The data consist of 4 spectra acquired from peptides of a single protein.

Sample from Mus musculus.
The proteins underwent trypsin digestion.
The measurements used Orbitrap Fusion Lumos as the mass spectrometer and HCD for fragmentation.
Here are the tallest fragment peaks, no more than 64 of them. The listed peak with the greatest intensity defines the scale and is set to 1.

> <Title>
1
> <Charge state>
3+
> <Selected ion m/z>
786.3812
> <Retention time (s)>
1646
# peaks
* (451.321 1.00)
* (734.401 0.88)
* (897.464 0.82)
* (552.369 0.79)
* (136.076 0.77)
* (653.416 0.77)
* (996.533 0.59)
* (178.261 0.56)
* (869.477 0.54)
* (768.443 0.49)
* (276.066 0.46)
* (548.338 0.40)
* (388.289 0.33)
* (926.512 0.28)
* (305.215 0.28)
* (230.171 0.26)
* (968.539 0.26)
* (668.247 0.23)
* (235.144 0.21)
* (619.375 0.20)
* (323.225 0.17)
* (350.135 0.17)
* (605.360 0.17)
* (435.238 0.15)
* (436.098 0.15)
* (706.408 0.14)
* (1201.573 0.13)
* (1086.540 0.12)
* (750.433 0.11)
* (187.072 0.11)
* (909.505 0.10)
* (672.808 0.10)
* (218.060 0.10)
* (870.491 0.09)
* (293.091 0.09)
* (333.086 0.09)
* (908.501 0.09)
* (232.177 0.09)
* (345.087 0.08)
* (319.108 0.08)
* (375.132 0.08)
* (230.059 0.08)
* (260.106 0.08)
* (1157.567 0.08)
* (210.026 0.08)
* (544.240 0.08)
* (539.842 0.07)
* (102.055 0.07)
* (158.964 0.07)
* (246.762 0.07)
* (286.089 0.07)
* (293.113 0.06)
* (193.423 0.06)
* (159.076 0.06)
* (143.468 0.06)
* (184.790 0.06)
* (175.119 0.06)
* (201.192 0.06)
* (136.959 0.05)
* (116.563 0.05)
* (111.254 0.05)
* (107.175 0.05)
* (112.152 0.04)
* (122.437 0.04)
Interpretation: DK(+304.21)GEYVC(+57.02)DC(+57.02)GTDTTK(+304.21) (prob. 0.99)
Fragment assignments:
102.06: immonium E
136.08: immonium Y
159.08: int. GT
187.07: int. GE
218.06: int. C(+57.02)G
260.11: int. VC(+57.02)
276.07: int. C(+57.02)D
293.11: int. EY
305.22: whole tag
319.11: int. C(+57.02)GT
333.09: int. DC(+57.02)G
350.14: int. GEY
375.13: int. VC(+57.02)D
436.10: int. C(+57.02)DC(+57.02)
451.32: y1
548.34: b2
552.37: y2
605.36: b3
619.38: int. K(+304.21)GE
653.42: y3
706.41: a4
734.40: b4
750.43: y4-H2O
768.44: y4
897.46: b5
908.50: y6-H2O
909.51: y6-H2O isotope
926.51: y6
968.54: a6
996.53: b6
1086.54: y7
1201.57: y8

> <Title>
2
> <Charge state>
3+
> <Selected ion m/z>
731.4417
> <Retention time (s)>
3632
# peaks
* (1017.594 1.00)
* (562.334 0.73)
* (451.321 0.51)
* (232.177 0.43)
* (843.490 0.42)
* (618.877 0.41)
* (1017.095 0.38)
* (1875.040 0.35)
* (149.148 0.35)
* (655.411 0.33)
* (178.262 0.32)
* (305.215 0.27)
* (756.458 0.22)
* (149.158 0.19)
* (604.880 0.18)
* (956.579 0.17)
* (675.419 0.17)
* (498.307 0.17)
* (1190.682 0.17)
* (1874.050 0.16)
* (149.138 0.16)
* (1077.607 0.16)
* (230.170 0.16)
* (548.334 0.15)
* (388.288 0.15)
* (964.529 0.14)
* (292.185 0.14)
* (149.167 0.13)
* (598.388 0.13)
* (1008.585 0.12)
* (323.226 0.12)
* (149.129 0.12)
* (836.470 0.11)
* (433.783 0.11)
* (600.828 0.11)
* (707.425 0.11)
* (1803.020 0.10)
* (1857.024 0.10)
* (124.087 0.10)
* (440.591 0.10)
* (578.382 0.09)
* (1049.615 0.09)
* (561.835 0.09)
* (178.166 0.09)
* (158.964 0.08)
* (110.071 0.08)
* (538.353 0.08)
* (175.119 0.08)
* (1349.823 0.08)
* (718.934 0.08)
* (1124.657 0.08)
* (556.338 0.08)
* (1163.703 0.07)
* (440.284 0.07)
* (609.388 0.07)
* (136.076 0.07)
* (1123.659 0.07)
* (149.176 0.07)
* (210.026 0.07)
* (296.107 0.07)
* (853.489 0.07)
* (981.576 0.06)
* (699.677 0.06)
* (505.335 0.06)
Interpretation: (+304.21)-K(+304.21)EEQLLSTGFK(+304.21) (prob. 0.99)
Fragment assignments:
305.22: whole tag
433.78: b2^2
451.32: y1
498.31: b3^2
562.33: b4^2
598.39: y2
618.88: b5^2
655.41: y3
675.42: b6^2
718.93: b7^2
756.46: y4
843.49: y5
956.58: y6
1123.66: b4
1124.66: b4 isotope
1349.82: b6

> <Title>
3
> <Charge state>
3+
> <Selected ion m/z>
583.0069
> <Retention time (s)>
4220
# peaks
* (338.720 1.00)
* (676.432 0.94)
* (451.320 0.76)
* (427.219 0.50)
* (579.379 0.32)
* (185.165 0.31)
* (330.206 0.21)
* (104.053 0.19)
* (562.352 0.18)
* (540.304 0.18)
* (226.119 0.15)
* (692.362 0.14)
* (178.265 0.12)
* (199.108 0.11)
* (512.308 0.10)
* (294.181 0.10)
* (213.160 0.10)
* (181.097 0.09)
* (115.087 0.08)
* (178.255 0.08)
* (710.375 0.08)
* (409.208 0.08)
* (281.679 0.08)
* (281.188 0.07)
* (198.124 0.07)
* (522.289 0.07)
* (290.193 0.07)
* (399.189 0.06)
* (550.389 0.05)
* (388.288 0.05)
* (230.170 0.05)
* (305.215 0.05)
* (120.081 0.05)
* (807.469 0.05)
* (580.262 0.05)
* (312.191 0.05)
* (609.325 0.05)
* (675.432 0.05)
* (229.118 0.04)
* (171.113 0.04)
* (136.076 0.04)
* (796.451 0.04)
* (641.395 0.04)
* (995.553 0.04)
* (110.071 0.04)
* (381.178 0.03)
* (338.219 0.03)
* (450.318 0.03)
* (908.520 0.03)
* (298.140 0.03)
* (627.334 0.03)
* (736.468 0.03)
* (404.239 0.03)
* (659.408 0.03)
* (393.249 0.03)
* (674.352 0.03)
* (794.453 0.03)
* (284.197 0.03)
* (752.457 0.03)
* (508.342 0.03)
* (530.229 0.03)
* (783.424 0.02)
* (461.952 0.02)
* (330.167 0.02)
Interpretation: VLPTIDLSTMPQK(+304.21) (prob. 0.99)
Fragment assignments:
104.05: immonium M
171.11: int. PT-CO
181.10: int. PT-H2O
185.17: a2
198.12: int. PQ-CO
199.11: int. PT
213.16: b2
226.12: int. PQ
229.12: int. ID
281.68: y2-NH3^2
290.19: y2^2
294.18: int. LPT-H2O
305.22: whole tag
312.19: int. LPT
330.17: int. TID
330.21: y3-NH3^2
338.72: y3^2
393.25: b4-H2O
404.24: y4^2
427.22: int. PTID
451.32: y1
540.30: int. PTIDL
562.35: y2-NH3
579.38: y2
627.33: int. PTIDLS
659.41: y3-NH3
676.43: y3
752.46: b7
807.47: y4
908.52: y5
995.55: y6

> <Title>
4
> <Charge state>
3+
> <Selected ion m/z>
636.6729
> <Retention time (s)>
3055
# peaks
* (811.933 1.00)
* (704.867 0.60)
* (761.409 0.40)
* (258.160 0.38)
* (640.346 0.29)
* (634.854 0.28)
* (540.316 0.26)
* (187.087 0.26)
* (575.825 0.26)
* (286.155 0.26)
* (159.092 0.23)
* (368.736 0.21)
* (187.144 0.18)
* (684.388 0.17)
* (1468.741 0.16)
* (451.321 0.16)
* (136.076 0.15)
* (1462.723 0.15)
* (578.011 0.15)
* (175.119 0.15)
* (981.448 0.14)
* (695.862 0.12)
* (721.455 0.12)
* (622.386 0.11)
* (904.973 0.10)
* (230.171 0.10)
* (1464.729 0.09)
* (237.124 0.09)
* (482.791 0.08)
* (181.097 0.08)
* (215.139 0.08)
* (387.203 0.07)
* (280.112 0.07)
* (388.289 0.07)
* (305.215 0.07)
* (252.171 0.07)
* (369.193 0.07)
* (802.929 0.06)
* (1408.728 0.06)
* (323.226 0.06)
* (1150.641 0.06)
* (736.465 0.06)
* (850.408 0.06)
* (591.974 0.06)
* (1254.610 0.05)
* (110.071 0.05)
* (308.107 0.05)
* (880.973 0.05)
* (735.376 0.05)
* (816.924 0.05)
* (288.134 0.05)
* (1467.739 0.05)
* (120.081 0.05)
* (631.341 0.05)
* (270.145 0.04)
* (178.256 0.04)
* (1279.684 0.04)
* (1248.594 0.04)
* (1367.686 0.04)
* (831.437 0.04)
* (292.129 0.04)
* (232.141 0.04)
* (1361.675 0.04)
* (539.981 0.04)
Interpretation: VWTIEEGELDK(+304.21)ER (prob. 0.99)
Fragment assignments:
159.09: immonium W
175.12: y1
187.14: int. TI-CO
215.14: int. TI
258.16: a2
286.16: b2
288.13: int. WT
305.22: whole tag
368.74: y3^2
369.19: b3-H2O
387.20: b3
482.79: y5^2
575.83: y7^2
631.34: y8-H2O^2
640.35: y8^2
695.86: y9-H2O^2
704.87: y9^2
736.47: y3
761.41: y10^2
802.93: b11^2
811.93: y11^2
904.97: y12^2
1150.64: y7
1279.68: y8
1408.73: y9

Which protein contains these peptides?
Titin (Ttn, A2ASS6).